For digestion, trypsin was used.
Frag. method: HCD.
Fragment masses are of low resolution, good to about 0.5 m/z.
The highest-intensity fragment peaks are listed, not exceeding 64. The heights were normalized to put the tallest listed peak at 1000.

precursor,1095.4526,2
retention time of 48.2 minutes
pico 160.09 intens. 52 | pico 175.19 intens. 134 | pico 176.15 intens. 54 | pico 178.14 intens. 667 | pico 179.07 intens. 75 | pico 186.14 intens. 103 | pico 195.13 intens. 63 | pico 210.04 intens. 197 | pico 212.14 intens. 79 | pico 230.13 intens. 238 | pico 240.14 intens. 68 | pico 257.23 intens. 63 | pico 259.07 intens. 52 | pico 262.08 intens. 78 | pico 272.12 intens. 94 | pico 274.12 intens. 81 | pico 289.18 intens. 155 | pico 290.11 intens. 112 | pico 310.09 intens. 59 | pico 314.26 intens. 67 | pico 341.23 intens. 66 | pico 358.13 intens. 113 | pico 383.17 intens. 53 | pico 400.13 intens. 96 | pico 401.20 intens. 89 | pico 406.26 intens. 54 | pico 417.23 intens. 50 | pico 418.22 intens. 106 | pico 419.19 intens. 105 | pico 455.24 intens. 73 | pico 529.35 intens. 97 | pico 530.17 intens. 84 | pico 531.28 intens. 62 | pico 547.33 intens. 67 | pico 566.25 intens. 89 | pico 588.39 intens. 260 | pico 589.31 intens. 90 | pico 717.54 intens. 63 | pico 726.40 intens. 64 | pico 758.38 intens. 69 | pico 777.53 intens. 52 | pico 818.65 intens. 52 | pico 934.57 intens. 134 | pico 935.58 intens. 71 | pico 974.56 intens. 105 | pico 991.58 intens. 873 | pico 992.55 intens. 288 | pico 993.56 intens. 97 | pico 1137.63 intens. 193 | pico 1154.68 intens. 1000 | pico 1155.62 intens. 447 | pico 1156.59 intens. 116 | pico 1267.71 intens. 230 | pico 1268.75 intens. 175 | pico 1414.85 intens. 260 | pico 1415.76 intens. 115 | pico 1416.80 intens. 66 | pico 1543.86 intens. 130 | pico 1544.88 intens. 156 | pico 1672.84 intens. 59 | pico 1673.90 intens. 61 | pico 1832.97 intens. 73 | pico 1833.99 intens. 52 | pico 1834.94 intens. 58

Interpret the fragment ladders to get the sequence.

Precursor: m/z 1095.4526; charge: 2+; neutral mass: 2188.891 Da.

Here is the y series, read from the C-terminus and starting from water plus a proton (19.018):
y1 175.19: +156.17 = R
y2 289.18: +113.99 = N
y3 417.23: +128.05 = K/Q
y5 588.39: +171.16 = a gap, perhaps G + N
y6 717.54: +129.15 = E
y8 934.57: +217.03 = a gap, perhaps C(+57.02) + G
y9 991.58: +57.01 = G
y10 1154.68: +163.10 = Y
y11 1267.71: +113.03 = L/I
y12 1414.85: +147.14 = F
y13 1543.86: +129.01 = E
y14 1672.84: +128.98 = E
y15 1832.97: +160.13 = C(+57.02)
From the end of the y ladder to the whole peptide (MH+): 356.93 = a gap of unknown composition

From the N-terminus, the b series, with one proton (1.007) as its origin:
b2 230.13: +229.12 = a gap, perhaps D + N, or K/Q + T
b3 358.13: +128.00 = K/Q

From these steps alone: {229.12}(K/Q)C[Carbamidomethyl]EEFLYG{217.03}E{171.16}(K/Q)NR. Any L could be I.

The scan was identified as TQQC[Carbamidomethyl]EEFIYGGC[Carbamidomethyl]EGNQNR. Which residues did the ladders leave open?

Gap 229.12 -> TQ (229.106)
Gap 217.03 -> GC[Carbamidomethyl] (217.052)
Gap 171.16 -> GN (171.064)
Its calculated mass is 2188.890 Da, and the precursor gives 2188.891.

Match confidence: near certain, 99%
Peaks accounted for: 175.19 y1; 289.18 y2; 417.23 y3; 588.39 y5; 717.54 y6; 934.57 y8; 991.58 y9; 1154.68 y10; 1267.71 y11; 1414.85 y12; 1543.86 y13; 1672.84 y14; 1832.97 y15; 230.13 b2; 358.13 b3; 974.56 y9-NH3; 1137.63 y10-NH3; 212.14 b2-H2O; 341.23 b3-NH3; 758.38 b6-H2O; 589.31 y5 13C; 935.58 y8 13C; 992.55 y9 13C; 1155.62 y10 13C; 1268.75 y11 13C; 1415.76 y12 13C; 1544.88 y13 13C; 1673.90 y14 13C; 1833.99 y15 13C